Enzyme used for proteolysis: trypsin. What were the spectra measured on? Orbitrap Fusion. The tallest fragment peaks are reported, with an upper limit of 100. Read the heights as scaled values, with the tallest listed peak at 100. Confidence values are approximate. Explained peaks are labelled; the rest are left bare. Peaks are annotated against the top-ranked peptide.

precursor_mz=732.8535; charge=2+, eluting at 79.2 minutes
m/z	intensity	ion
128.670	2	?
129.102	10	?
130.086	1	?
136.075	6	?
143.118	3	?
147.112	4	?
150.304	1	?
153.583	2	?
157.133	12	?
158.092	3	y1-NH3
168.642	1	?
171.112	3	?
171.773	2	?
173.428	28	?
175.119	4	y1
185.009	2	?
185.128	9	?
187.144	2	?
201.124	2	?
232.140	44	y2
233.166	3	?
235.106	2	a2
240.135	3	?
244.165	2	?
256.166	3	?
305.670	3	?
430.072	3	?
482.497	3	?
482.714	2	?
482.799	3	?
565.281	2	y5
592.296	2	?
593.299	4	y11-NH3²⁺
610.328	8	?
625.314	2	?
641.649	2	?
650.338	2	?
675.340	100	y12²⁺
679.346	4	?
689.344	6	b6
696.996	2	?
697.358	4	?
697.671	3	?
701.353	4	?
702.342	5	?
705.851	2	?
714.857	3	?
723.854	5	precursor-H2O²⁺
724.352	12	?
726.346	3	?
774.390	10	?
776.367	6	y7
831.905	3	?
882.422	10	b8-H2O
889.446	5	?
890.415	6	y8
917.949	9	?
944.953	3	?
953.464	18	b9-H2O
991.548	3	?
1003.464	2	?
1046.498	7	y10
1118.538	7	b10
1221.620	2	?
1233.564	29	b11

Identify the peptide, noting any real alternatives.
DFRGVNPNAFDGR [very high, 99%]

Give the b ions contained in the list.
b6, b10 and b11.

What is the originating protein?
Large ribosomal subunit protein uL5 (rplE, A0A3E2V9M2, Enterocloster citroniae), residues 113 to 125 (not unique: other genes encoding it, 1).

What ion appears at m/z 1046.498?
At m/z 1046.498: y10, corresponding to the last 10 residues (GVNPNAFDGR), charge 1+.

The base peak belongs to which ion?
The identity of the m/z 675.340 peak is y12²⁺: the last 12 residues (FRGVNPNAFDGR), charge 2+.